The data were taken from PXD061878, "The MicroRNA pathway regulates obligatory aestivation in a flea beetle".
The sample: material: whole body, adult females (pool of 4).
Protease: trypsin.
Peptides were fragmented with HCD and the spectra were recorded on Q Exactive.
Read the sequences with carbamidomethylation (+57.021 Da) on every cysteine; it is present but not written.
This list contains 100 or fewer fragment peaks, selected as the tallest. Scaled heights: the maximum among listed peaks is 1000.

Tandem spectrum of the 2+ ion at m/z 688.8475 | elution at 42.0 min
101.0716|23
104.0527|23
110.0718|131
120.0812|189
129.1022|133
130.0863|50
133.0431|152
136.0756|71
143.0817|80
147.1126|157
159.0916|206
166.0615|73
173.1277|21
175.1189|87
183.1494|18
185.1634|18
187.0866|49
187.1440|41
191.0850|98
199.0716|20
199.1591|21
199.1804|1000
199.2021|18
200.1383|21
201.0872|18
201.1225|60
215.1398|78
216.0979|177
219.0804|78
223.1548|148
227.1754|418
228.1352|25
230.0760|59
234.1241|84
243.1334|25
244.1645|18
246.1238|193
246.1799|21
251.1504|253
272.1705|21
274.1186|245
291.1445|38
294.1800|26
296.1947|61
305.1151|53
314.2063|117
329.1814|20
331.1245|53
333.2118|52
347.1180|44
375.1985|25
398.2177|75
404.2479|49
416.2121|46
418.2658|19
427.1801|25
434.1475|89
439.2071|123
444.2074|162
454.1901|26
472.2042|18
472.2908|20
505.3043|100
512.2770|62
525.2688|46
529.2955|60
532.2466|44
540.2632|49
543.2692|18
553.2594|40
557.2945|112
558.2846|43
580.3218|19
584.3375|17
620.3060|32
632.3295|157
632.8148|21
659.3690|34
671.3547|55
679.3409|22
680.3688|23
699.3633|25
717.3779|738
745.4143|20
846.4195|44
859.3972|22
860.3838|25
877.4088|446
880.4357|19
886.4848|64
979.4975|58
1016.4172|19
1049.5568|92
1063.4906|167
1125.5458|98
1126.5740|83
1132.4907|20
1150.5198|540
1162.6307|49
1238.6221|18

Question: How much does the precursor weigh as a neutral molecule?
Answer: The expression (m/z − 1.00728) × 2 evaluates to 1375.680 Da.

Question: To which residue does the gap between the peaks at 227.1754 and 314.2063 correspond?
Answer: A gap of 87.0309 fits serine (S), residue mass 87.0320.

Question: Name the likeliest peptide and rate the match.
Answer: LISWCPDTASVK (prob. 0.99)

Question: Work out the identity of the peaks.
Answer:
m/z 129.1022: y_1-H2O
m/z 130.0863: y_1-NH3
m/z 133.0431: Imm-C(cam)
m/z 147.1126: y_1
m/z 159.0916: Imm-W
m/z 173.1277: internal-IS-CO
m/z 199.1804: a_2
m/z 201.1225: internal-IS
m/z 227.1754: b_2
m/z 246.1238: internal-SW-CO
m/z 246.1799: y_2
m/z 274.1186: internal-SW
m/z 296.1947: b_3-H2O
m/z 314.2063: b_3
m/z 333.2118: y_3
m/z 347.1180: internal-WC
m/z 404.2479: y_4
m/z 434.1475: internal-SWC
m/z 439.2071: y_8^2
m/z 472.2042: internal-PDTAS
m/z 505.3043: y_5
m/z 532.2466: y_9^2
m/z 699.3633: y_7-H2O
m/z 717.3779: y_7
m/z 859.3972: y_8-H2O
m/z 860.3838: y_8-NH3
m/z 877.4088: y_8
m/z 1063.4906: y_9
m/z 1150.5198: y_10